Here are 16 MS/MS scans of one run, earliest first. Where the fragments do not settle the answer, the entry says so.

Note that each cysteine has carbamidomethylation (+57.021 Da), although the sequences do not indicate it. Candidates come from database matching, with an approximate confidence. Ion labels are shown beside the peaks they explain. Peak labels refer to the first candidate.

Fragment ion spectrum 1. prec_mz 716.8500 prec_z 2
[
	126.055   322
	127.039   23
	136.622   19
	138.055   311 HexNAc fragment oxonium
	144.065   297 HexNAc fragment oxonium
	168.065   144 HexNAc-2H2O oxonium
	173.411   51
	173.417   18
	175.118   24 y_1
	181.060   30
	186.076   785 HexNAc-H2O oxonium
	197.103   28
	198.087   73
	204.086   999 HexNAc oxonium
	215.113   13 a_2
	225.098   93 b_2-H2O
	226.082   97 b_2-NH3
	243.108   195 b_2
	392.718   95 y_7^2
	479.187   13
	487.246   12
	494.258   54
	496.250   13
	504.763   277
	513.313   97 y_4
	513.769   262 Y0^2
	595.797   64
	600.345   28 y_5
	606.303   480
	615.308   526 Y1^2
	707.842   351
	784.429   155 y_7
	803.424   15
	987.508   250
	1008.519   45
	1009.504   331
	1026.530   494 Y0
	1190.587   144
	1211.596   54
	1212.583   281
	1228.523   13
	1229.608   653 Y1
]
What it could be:
1. QNPSSPLQR with O-linked sugar of composition HexNAc2 (+406.159 Da) (unlocalised) - 90%
Precursor neutral mass: 1431.685 Da

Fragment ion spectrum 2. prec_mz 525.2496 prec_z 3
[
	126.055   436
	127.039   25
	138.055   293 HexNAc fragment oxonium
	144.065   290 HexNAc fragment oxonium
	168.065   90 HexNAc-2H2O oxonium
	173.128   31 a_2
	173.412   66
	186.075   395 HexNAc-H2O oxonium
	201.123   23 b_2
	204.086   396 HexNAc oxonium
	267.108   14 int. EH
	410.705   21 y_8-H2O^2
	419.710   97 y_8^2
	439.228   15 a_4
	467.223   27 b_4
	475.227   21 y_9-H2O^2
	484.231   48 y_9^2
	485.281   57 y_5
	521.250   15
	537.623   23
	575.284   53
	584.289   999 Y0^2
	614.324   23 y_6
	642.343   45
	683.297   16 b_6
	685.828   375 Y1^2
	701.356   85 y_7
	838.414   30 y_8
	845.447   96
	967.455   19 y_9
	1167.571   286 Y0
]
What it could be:
1. SLEHSEGPVGR, carrying O-linked sugar of composition HexNAc2 (+406.159 Da) at an undetermined site - 90%
Precursor neutral mass: 1572.727 Da

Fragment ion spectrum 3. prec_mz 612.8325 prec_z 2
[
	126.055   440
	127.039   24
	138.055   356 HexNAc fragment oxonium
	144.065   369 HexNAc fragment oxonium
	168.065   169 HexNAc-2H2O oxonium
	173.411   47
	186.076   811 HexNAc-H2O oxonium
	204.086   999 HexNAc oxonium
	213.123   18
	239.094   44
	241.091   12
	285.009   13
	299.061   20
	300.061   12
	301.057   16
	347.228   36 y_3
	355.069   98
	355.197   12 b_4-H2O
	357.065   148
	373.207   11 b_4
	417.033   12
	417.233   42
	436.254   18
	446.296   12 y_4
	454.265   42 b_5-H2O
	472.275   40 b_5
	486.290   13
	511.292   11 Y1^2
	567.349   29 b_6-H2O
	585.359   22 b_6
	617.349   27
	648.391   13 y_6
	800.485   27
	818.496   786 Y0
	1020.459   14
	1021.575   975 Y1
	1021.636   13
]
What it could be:
1. VATTVISK + O-linked sugar of composition HexNAc2 (+406.159 Da) (site open) - 90%
Precursor neutral mass: 1223.650 Da

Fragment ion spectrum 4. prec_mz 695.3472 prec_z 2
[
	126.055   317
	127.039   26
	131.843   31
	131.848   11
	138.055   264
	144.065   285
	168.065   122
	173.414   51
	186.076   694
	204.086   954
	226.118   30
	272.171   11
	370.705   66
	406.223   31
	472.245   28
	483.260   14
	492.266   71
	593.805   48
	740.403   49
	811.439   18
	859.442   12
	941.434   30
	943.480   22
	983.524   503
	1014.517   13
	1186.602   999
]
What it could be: no confident match
Precursor neutral mass: 1388.680 Da

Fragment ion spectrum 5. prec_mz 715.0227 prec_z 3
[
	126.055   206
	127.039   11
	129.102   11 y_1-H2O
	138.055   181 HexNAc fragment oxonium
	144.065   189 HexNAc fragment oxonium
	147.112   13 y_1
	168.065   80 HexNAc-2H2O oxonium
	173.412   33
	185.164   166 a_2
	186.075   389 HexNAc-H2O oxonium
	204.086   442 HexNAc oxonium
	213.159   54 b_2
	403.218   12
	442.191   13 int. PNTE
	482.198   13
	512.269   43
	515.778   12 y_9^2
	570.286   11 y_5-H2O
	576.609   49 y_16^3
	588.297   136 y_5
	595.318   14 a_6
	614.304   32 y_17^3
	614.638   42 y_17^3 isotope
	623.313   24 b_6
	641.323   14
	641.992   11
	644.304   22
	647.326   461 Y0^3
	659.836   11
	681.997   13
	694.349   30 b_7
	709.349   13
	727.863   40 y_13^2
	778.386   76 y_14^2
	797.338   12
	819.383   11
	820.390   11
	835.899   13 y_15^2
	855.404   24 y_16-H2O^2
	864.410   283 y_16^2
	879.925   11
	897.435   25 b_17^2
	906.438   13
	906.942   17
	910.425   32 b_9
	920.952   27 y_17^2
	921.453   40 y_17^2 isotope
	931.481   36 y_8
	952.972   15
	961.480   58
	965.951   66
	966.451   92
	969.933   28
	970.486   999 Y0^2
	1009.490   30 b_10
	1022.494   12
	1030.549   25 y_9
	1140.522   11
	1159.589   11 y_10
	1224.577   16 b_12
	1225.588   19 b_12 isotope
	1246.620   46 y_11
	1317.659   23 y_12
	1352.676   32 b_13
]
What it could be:
1. VIGDTHASEVSQKPNTEK plus O-linked sugar of composition HexNAc1 (+203.079 Da), site not determined - 90%
Precursor neutral mass: 2142.046 Da

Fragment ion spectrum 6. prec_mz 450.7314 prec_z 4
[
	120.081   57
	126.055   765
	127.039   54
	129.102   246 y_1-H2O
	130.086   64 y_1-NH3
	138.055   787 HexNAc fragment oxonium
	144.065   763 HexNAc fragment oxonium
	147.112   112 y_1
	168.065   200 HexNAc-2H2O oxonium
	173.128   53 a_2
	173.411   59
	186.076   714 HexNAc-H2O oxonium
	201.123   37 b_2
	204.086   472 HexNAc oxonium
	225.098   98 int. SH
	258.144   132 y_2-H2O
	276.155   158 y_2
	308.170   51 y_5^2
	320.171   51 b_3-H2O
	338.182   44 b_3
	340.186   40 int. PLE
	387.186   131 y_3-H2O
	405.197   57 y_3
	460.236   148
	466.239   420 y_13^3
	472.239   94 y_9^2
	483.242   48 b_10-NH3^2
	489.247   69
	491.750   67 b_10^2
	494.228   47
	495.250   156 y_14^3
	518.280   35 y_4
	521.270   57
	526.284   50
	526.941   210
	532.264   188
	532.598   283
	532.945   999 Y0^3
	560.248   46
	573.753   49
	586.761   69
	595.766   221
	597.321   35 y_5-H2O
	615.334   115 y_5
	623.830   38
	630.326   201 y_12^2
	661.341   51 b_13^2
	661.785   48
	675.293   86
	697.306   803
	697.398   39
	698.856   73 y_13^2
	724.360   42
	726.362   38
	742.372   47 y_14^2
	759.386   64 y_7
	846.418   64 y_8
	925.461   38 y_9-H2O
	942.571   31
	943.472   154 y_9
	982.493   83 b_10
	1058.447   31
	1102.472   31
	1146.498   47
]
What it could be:
1. LSHSTKPSGSPLEEK + O-linked sugar of composition HexNAc1 (+203.079 Da) (site open) - 90%
Precursor neutral mass: 1798.896 Da

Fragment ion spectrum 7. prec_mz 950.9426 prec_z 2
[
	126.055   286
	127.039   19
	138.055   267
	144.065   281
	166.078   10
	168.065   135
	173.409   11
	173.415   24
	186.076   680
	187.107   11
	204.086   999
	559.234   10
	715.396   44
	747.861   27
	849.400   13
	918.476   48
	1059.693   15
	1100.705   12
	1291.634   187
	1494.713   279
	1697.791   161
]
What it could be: unknown
Precursor neutral mass: 1899.871 Da

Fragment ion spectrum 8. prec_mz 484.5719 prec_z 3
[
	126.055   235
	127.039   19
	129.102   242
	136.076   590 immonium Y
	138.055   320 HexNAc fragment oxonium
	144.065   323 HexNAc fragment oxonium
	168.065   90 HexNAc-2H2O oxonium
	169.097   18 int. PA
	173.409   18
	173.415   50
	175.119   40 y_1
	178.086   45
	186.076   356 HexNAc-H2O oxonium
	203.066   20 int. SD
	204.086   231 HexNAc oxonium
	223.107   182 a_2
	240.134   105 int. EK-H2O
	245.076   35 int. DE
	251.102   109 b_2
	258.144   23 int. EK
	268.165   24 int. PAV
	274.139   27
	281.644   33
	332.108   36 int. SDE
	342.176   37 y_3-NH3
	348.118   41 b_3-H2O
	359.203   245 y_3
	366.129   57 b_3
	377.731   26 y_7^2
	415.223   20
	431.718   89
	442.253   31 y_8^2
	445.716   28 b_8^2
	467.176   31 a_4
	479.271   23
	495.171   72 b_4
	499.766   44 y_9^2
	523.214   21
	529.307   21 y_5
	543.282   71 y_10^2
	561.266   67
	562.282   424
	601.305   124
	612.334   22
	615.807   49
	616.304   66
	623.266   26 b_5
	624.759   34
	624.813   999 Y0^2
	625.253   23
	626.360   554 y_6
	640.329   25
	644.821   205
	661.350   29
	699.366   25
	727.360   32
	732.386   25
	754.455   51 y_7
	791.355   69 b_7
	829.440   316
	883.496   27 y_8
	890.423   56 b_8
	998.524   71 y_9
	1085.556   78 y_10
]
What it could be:
1. YSDEKPAVPSR with O-linked sugar of composition HexNAc1 (+203.079 Da); the site is not settled - 90%
Precursor neutral mass: 1450.694 Da

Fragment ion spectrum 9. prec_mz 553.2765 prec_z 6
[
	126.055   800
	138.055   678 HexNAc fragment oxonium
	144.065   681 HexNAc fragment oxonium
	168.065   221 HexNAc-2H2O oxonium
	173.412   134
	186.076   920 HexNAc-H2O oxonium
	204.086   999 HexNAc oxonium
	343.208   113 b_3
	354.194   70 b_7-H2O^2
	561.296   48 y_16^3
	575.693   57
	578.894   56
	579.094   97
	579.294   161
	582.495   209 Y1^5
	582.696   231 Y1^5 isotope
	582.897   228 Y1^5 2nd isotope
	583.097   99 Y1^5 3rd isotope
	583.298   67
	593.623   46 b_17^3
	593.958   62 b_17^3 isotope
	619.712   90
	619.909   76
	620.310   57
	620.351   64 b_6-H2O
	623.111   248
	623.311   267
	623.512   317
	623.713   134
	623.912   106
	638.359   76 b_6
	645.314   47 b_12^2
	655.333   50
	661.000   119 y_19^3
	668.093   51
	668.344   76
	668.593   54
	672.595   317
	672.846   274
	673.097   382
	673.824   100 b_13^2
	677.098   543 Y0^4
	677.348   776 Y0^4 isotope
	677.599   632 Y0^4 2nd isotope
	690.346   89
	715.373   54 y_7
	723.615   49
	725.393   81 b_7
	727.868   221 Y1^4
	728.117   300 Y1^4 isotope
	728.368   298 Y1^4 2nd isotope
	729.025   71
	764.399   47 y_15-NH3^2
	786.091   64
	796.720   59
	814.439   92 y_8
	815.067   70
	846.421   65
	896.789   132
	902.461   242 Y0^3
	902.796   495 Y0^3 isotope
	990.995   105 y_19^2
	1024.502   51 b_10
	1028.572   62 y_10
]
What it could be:
1. SRVPPTSPSDHQGPPHTLVSHSGTVK and O-linked sugar of composition HexNAc3 (+609.238 Da), position not fixed by the fragments - 90%
Precursor neutral mass: 3313.615 Da

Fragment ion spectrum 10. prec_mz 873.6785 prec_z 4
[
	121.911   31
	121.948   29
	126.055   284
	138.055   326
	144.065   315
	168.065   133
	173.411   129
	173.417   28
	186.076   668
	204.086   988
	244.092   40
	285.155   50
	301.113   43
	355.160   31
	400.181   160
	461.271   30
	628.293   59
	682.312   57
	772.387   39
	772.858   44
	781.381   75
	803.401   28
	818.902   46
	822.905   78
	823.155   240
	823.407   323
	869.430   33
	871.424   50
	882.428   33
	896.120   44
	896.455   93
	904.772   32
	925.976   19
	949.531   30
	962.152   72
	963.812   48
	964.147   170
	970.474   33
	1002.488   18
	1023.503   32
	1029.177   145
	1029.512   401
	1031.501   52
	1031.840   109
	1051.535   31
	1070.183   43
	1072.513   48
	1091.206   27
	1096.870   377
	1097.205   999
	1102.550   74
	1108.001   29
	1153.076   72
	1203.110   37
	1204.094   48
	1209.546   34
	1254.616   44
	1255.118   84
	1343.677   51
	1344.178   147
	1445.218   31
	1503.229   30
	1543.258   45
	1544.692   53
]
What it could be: not identified
Precursor neutral mass: 3490.685 Da

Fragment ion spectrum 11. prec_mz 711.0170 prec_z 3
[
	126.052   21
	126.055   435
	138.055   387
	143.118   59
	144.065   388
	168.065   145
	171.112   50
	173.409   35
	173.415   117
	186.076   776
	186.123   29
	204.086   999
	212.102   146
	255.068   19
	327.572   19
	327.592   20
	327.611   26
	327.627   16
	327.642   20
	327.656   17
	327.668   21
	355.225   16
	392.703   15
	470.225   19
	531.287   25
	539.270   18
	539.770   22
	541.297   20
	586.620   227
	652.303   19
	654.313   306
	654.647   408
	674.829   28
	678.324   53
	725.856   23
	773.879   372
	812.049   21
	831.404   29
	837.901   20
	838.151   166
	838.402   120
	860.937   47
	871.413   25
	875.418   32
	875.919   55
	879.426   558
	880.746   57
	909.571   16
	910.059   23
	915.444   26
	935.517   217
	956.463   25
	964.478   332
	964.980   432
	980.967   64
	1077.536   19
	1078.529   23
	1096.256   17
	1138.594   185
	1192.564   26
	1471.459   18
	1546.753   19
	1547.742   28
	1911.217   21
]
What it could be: no reliable match
Precursor neutral mass: 2130.029 Da

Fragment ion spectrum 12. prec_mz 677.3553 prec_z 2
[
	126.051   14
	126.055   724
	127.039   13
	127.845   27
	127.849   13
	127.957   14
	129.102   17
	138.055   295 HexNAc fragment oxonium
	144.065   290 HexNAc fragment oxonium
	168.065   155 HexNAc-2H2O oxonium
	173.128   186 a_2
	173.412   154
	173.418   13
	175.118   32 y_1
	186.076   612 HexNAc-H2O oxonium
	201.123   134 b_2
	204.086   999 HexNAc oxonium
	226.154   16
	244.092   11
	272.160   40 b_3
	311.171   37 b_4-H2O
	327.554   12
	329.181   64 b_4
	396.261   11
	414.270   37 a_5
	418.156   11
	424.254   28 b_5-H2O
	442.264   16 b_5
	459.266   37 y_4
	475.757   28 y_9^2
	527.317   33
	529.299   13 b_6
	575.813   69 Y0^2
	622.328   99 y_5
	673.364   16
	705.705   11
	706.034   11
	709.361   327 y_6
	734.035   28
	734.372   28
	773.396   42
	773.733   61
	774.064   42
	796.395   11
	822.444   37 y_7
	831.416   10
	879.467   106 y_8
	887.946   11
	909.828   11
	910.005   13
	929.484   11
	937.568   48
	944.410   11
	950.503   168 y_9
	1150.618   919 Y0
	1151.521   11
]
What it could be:
1. SIAGISYGQVR plus O-linked sugar of composition HexNAc1 (+203.079 Da), site not determined - 90%
Precursor neutral mass: 1352.696 Da

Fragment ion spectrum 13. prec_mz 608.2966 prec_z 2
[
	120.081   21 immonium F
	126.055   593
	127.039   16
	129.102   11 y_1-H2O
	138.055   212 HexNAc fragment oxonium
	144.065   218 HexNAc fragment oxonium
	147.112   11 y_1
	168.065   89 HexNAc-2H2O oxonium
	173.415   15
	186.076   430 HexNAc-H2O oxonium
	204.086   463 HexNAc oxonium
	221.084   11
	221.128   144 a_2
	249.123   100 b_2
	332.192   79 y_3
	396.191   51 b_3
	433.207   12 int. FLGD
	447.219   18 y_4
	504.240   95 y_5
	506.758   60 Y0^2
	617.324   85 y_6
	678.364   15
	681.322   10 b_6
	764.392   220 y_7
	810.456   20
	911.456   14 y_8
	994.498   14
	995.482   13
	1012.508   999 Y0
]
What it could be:
1. T[Glycan:O-HexNAc1]FFLGDGQK - 90%
Modifications: O-linked sugar of composition HexNAc1 on T1 | Molecular formula: C55H82N12O19 | Precursor neutral mass: 1214.579 Da

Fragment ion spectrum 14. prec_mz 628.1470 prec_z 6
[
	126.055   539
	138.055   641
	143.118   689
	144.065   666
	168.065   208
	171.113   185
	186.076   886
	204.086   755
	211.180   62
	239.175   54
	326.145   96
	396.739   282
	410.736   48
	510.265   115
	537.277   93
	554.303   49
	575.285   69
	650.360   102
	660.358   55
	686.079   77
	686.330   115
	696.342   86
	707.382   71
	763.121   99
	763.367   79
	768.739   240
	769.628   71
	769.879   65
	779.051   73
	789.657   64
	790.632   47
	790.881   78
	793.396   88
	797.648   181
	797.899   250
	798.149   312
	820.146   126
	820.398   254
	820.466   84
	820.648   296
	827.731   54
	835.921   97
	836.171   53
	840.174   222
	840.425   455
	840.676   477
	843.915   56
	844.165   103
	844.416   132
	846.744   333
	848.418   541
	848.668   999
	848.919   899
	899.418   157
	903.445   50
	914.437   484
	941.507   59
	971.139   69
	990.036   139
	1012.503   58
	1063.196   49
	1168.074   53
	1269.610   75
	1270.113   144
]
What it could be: no confident match
Precursor neutral mass: 3762.838 Da

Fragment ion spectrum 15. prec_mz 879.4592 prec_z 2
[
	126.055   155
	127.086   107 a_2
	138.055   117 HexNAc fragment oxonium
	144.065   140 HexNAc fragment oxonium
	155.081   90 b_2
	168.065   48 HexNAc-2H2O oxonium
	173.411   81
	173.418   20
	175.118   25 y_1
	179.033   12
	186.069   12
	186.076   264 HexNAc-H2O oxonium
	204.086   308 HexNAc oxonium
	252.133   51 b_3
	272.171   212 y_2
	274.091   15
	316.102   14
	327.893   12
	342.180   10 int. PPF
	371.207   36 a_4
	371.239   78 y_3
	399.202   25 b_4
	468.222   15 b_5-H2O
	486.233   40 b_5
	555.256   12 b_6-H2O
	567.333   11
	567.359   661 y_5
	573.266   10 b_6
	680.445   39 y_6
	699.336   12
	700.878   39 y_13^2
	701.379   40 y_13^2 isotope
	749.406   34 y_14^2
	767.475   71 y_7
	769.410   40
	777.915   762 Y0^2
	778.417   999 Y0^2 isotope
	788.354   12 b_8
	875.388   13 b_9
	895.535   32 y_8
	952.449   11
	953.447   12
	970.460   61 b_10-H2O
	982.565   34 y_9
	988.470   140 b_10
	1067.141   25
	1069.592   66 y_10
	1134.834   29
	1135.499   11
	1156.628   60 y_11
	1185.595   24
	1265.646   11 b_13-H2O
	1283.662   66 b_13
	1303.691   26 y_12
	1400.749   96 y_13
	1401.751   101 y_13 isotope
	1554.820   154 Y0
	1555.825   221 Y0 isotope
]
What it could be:
1. GPPFSSSQSIPVVPR and O-linked sugar of composition HexNAc1 (+203.079 Da), position not fixed by the fragments - 90%
Precursor neutral mass: 1756.904 Da

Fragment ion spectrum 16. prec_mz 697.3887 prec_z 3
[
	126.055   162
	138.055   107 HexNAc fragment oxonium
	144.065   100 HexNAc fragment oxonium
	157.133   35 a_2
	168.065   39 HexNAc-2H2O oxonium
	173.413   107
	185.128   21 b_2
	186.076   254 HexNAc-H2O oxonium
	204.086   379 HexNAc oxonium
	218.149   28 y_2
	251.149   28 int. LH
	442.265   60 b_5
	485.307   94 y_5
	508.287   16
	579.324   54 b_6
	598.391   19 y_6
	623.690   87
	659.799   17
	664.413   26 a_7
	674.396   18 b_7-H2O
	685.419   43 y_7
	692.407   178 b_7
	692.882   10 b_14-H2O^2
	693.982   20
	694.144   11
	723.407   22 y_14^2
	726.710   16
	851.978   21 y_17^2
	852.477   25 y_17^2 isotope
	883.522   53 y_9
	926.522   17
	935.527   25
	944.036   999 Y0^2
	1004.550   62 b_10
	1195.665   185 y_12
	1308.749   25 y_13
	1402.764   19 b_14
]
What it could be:
1. ALGSLHLPTNPTSLPAVAK and O-linked sugar of composition HexNAc1 (+203.079 Da), position not fixed by the fragments - 90%
Precursor neutral mass: 2089.144 Da

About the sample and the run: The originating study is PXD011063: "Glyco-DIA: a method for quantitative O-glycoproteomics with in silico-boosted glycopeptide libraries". The sample was taken from Homo sapiens. Recorded for this sample: material: cells; extract: tryptic digest, VVA lectin enrichment (Tn glycopeptides). Digestion enzyme: trypsin. The mass spectrometer used was Orbitrap Fusion, with HCD as the fragmentation method.